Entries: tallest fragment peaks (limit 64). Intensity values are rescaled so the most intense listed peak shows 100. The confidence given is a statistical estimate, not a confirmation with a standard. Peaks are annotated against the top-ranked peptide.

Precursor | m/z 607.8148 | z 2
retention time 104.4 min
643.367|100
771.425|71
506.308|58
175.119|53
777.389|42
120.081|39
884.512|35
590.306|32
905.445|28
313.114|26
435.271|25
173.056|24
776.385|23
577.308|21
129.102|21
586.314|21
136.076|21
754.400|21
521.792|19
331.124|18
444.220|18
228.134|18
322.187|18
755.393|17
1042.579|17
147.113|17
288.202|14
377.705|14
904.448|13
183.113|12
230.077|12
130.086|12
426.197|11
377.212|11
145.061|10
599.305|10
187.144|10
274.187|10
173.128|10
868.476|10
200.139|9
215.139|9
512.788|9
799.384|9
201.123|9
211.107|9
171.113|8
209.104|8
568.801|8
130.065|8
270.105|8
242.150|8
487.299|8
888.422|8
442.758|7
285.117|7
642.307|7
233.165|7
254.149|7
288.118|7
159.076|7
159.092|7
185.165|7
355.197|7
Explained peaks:
m/z 175.119: y1
m/z 288.202: y2
m/z 435.271: y3
m/z 506.308: y4
m/z 643.367: y5
m/z 322.187: y5²⁺
m/z 771.425: y6
m/z 884.512: y7
m/z 442.758: y7²⁺
m/z 1042.579: y9
m/z 521.792: y9²⁺
m/z 173.056: b1
m/z 230.077: b2
m/z 331.124: b3
m/z 754.400: y6-NH3
m/z 377.705: y6-NH3²⁺
m/z 512.788: y9-H2O²⁺
m/z 313.114: b3-H2O
m/z 426.197: b4-H2O
m/z 145.061: a1
m/z 599.305: p-NH3²⁺
m/z 159.076: int GT
m/z 187.144: int TL-CO
m/z 209.104: int HA
m/z 215.139: int TL
m/z 242.150: int LQ
m/z 120.081: F immonium
Best hit: [Carbamyl]-EGTLQHAFLR, near certain, 99%
Calculated monoisotopic mass: 1213.6204 Da
Error: -4.4 ppm
Share of listed intensity explained: 57%
Organism: Homo sapiens
Neutral mass: 1213.615 Da
Stretches of unproven order: none

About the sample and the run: The sample under study is from Homo sapiens. The sample: run type: fraction series; strain: HEK293; material: cells; dose: 250 µg peptide; fraction: 04. Proteins were digested with trypsin. Fragmentation used: HCD.